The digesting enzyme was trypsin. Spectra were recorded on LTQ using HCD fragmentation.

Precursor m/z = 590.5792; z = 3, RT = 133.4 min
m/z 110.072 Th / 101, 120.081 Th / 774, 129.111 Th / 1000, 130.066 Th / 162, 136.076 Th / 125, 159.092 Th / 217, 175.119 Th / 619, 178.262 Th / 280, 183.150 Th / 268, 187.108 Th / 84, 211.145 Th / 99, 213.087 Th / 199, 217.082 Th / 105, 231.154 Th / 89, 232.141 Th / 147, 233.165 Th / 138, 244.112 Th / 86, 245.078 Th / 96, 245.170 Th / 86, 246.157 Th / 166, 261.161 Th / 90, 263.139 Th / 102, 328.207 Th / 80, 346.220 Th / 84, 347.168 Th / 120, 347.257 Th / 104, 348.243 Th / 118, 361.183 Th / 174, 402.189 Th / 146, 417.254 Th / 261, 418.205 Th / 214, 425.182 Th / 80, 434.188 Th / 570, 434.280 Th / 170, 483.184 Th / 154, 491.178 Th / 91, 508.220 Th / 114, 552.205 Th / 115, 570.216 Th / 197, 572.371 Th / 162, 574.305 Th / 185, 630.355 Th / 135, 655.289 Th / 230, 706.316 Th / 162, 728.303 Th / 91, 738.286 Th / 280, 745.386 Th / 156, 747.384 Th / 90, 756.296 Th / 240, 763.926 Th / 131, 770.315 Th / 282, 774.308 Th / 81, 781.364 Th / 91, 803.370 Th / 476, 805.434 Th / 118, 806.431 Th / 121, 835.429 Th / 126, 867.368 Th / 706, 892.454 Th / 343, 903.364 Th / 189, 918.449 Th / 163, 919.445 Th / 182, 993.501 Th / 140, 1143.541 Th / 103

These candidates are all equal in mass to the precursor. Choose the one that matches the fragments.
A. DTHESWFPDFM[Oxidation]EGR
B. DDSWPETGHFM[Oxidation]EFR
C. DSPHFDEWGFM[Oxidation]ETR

Candidate A, DTHESWFPDFM[Oxidation]EGR.

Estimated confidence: 0.99
Matched peaks:
- H immonium, 110.072
- F immonium, 120.081
- W immonium, 159.092
- y1, 175.119
- internal PD, 213.087
- b2, 217.082
- y2, 232.141
- y3, 361.183
- y7-CH4SO 2+, 402.189
- y7-H2O 2+, 425.182
- y7 2+, 434.188
- b4, 483.184
- y4, 508.220
- b5-H2O, 552.205
- b5, 570.216
- y5, 655.289
- y6-CH4SO, 706.316
- a6, 728.303
- b6-H2O, 738.286
- b6, 756.296
- y6, 770.315
- y7-CH4SO, 803.370
- y7, 867.368
- b7, 903.364